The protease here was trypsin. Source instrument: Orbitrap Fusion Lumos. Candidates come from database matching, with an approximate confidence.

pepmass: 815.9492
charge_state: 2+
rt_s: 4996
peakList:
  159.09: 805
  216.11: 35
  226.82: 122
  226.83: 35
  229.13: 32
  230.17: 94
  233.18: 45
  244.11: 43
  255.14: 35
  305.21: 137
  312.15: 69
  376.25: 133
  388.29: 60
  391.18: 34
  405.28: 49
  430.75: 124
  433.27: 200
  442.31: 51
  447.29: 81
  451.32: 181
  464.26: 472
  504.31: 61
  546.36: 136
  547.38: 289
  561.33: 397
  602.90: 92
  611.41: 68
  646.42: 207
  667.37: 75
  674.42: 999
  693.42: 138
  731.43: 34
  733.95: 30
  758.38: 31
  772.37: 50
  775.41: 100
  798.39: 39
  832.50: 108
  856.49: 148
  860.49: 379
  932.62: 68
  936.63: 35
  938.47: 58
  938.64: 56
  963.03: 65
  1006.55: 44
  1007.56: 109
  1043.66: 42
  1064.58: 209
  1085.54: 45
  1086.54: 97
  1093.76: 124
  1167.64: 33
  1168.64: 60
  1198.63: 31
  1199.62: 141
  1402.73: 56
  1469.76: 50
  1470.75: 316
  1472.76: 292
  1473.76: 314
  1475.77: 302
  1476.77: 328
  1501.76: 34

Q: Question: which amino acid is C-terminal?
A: R (arginine).

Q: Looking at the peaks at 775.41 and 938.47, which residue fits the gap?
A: The gap is 163.06, which matches tyrosine (Y), residue mass 163.06.

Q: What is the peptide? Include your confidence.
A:
1. [TMTpro]-QLFYPVDFAAR: 0.99

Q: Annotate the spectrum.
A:
y2-NH3+	229.13
intact tag	305.21
a1+	405.28
b1+	433.27
y4+	464.26
b2+	546.36
b3+	693.42
y7-NH3+	758.38
y7+	775.41
b4+	856.49
y8+	938.47
y9+	1085.54
b7+	1167.64
y10+	1198.63